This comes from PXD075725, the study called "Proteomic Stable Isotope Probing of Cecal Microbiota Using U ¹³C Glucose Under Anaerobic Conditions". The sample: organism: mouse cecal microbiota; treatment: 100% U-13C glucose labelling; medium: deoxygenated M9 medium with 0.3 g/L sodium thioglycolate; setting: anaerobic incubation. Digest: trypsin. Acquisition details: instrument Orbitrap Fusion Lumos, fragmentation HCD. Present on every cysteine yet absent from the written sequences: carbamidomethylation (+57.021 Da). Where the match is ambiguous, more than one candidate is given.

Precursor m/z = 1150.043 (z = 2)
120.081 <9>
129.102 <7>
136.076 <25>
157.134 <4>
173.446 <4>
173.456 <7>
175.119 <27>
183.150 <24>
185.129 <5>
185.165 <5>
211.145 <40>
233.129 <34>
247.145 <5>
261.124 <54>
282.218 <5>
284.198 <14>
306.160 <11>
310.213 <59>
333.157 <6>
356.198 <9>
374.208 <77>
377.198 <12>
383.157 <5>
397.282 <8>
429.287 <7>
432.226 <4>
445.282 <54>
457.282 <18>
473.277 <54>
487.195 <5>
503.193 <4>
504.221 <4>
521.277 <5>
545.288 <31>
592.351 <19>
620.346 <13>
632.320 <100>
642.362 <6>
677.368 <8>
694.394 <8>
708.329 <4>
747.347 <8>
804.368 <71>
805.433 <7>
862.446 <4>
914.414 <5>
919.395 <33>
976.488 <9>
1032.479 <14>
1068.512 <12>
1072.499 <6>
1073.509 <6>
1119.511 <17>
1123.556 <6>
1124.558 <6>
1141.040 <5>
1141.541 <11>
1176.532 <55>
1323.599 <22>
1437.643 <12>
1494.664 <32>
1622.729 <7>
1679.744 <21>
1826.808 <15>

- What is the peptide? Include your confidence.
  - YPLVFGQGNFGSIDGDSPAAMR - confident, 99%

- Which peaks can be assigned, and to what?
  175.119 [y1], 306.160 [y2], 377.198 [y3], 545.288 [y5], 632.320 [y6], 747.347 [y7], 804.368 [y8], 919.395 [y9], 1032.479 [y10], 1119.511 [y11], 1176.532 [y12], 1323.599 [y13], 1437.643 [y14], 1494.664 [y15], 1622.729 [y16], 1679.744 [y17], 1826.808 [y18], 1068.512 [y21^2+], 261.124 [b2], 374.208 [b3], 473.277 [b4], 620.346 [b5], 677.368 [b6], 805.433 [b7], 862.446 [b8], 976.488 [b9], 1123.556 [b10], 356.198 [b3-H2O], 233.129 [a2], 445.282 [a4], 592.351 [a5], 1141.040 [p-H2O^2+], 1141.541 [p-NH3^2+], 183.150 [internal-PL-CO], 211.145 [internal-PL], 247.145 [internal-VF], 310.213 [internal-PLV], 333.157 [internal-FGQ], 432.226 [internal-VFGQ], 457.282 [internal-PLVF], 642.362 [internal-PLVFGQ], 120.081 [imm. F], 136.076 [imm. Y], 1124.558 [b10 iso1]

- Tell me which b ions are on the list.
  b2, b3, b4, b5, b6, b7, b8, b9 and b10.